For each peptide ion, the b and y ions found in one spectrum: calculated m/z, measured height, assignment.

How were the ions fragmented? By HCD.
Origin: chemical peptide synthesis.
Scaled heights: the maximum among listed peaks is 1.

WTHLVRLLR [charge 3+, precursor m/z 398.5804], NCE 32
175.12; 0.400 "y(1)"
279.20; 0.020 "y(4)^2"
288.20; 0.080 "y(2)"
328.73; 0.140 "y(5)^2"
385.27; 0.410 "y(6)^2"
401.29; 0.110 "y(3)"
453.80; 0.670 "y(7)^2"
504.33; 1.000 "y(8)^2"
510.31; 0.020 "b(8)^2"
637.35; 0.010 "b(5)"
656.46; 0.030 "y(5)"
769.54; 0.030 "y(6)"

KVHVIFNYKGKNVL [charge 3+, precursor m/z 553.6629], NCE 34
132.10; 0.728 "y(1)"
228.17; 0.364 "b(2)"
231.17; 0.318 "y(2)"
289.19; 0.182 "b(5)^2"
329.72; 0.182 "y(6)^2"
362.73; 0.182 "b(6)^2"
365.23; 0.591 "b(3)"
411.25; 0.409 "y(7)^2"
419.75; 0.091 "b(7)^2"
464.30; 1.000 "b(4)"
473.31; 0.091 "y(4)"
530.33; 0.819 "y(5)"
541.80; 0.227 "y(9)^2"
577.38; 0.500 "b(5)"
593.84; 0.182 "b(10)^2"
598.35; 0.318 "y(10)^2"
647.88; 0.227 "y(11)^2"
657.89; 0.273 "b(11)^2"
658.42; 0.728 "y(6)"
714.91; 0.273 "b(12)^2"
716.41; 0.728 "y(12)^2"
724.45; 0.273 "b(6)"
764.44; 0.091 "b(13)^2"
765.94; 0.182 "y(13)^2"
821.49; 0.318 "y(7)"
838.49; 0.318 "b(7)"
935.53; 0.273 "y(8)"
1001.56; 0.227 "b(8)"
1082.60; 0.318 "y(9)"
1195.68; 0.364 "y(10)"
1294.75; 0.091 "y(11)"

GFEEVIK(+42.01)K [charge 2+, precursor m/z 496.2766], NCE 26
147.11; 0.180 "y(1)"
205.10; 0.610 "b(2)"
265.19; 0.030 "y(4)^2"
317.22; 0.380 "y(2)"
334.14; 0.130 "b(3)"
394.23; 0.070 "y(6)^2"
430.30; 0.470 "y(3)"
463.18; 0.100 "b(4)"
467.77; 0.090 "y(7)^2"
529.37; 0.410 "y(4)"
562.25; 0.080 "b(5)"
658.41; 0.680 "y(5)"
675.33; 0.020 "b(6)"
787.46; 1.000 "y(6)"
845.44; 0.030 "b(7)"

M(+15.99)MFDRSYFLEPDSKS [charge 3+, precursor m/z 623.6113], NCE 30
106.05; 0.040 "y(1)"
234.14; 0.150 "y(2)"
267.13; 0.240 "y(5)^2"
279.08; 0.160 "b(2)"
321.18; 0.430 "y(3)"
349.14; 0.020 "b(5)^2"
392.66; 0.050 "b(6)^2"
426.15; 0.020 "b(3)"
436.20; 0.100 "y(4)"
474.19; 0.130 "b(7)^2"
533.26; 1.000 "y(5)"
547.73; 0.180 "b(8)^2"
604.27; 0.040 "b(9)^2"
662.30; 0.170 "y(6)"
664.83; 0.030 "y(11)^2"
668.79; 0.030 "b(10)^2"
697.28; 0.020 "b(5)"
722.34; 0.060 "y(12)^2"
775.38; 0.160 "y(7)"
784.31; 0.060 "b(6)"
795.88; 0.310 "y(13)^2"
861.40; 0.030 "y(14)^2"
922.45; 0.070 "y(8)"
947.38; 0.280 "b(7)"
1094.44; 0.280 "b(8)"
1207.53; 0.100 "b(9)"
1336.57; 0.080 "b(10)"

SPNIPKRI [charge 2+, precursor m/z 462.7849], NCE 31
132.10; 0.010 "y(1)"
185.09; 0.170 "b(2)"
288.20; 0.020 "y(2)"
299.14; 0.170 "b(3)"
370.74; 0.030 "y(6)^2"
397.24; 0.020 "b(7)^2"
412.22; 0.070 "b(4)"
416.30; 0.030 "y(3)"
419.27; 0.310 "y(7)^2"
513.35; 1.000 "y(4)"
626.43; 0.200 "y(5)"
740.48; 0.310 "y(6)"
837.53; 0.030 "y(7)"

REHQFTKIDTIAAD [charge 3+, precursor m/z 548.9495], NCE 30
134.04; 0.730 "y(1)"
205.08; 1.000 "y(2)"
212.11; 0.050 "b(3)^2"
276.12; 0.080 "y(3)"
276.14; 0.100 "b(4)^2"
286.15; 0.080 "b(2)"
349.67; 0.080 "b(5)^2"
400.20; 0.040 "b(6)^2"
423.21; 0.260 "b(3)"
464.24; 0.080 "b(7)^2"
474.26; 0.020 "y(9)^2"
520.79; 0.120 "b(8)^2"
551.27; 0.210 "b(4)"
578.30; 0.270 "b(9)^2"
611.82; 0.020 "y(11)^2"
628.82; 0.550 "b(10)^2"
685.36; 0.460 "b(11)^2"
698.34; 0.190 "b(5)"
720.88; 0.430 "b(12)^2"
756.40; 0.060 "b(13)^2"
799.38; 0.170 "b(6)"
846.46; 0.020 "y(8)"
927.48; 0.060 "b(7)"
947.50; 0.020 "y(9)"
1040.56; 0.030 "b(8)"
1155.59; 0.030 "b(9)"